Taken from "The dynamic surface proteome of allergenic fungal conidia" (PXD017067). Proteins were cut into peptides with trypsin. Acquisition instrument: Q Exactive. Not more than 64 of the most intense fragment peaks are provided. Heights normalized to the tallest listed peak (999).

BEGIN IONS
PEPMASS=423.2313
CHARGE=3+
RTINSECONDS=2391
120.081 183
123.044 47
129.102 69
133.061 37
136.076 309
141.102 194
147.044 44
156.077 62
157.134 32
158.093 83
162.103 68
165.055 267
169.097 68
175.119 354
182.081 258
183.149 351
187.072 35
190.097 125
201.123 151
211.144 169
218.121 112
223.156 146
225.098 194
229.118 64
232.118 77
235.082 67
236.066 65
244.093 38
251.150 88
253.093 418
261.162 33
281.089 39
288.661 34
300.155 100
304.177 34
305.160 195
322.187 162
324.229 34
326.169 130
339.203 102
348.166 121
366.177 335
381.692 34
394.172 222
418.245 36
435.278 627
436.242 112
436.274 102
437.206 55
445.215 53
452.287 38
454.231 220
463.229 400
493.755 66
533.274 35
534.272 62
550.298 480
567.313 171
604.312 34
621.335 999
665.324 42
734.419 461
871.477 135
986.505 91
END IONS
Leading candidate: APIDHIADIFR (toss-up, 60%); or APIDHLADLFR (long shot, 20%); or APIDHLADIFR (long shot, 20%)
The I/L forms fit the peaks equally well.
Annotation for the leading candidate: [(120.081, "immonium F"), (141.102, "a2"), (158.093, "y1-NH3"), (169.097, "b2"), (175.119, "y1"), (183.149, "internal PI-CO"), (187.072, "internal AD"), (201.123, "internal ID-CO"), (211.144, "internal PI"), (223.156, "internal HI-CO"), (225.098, "internal DH-CO"), (229.118, "internal ID"), (251.150, "internal HI"), (253.093, "internal DH"), (261.162, "internal IF"), (300.155, "internal IAD"), (304.177, "y2-H2O"), (305.160, "y2-NH3"), (322.187, "y2"), (326.169, "internal PID"), (366.177, "internal IDH"), (418.245, "y3-NH3"), (436.242, "y7^2"), (463.229, "internal PIDH"), (493.755, "y8^2"), (533.274, "y4-NH3"), (534.272, "b5"), (550.298, "y4"), (604.312, "y5-NH3"), (621.335, "y5"), (734.419, "y6"), (871.477, "y7"), (986.505, "y8")]